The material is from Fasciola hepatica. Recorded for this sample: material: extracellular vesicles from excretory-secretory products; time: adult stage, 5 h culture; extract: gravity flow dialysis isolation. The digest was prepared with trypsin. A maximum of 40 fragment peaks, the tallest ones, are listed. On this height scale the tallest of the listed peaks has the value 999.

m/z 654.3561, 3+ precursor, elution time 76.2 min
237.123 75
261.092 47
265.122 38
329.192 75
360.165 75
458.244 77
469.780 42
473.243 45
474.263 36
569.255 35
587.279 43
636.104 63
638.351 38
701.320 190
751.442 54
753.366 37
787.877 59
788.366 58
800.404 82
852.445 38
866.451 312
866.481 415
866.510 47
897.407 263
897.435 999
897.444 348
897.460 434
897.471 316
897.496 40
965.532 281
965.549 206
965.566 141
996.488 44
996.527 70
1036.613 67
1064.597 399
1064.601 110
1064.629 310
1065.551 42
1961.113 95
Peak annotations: 329.192 = y3, 458.244 = y4, 474.263 = b9-H2O^2, 569.255 = internal PVNEE, 587.279 = y5, 638.351 = b6, 701.320 = y6, 751.442 = b7, 800.404 = y7, 866.481 = b8, 897.444 = y8, 965.549 = b9, 996.527 = y9, 1036.613 = a10, 1064.601 = b10
Rank 1: IRDGPVLDVVPVNEEPGR 0.99
PTMs: none | Calculated mass: 1960.0378 Da | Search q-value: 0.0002 | Precursor neutral mass: 1960.046 Da | Order not fixed by the main ion series: I1-V6, P16-R18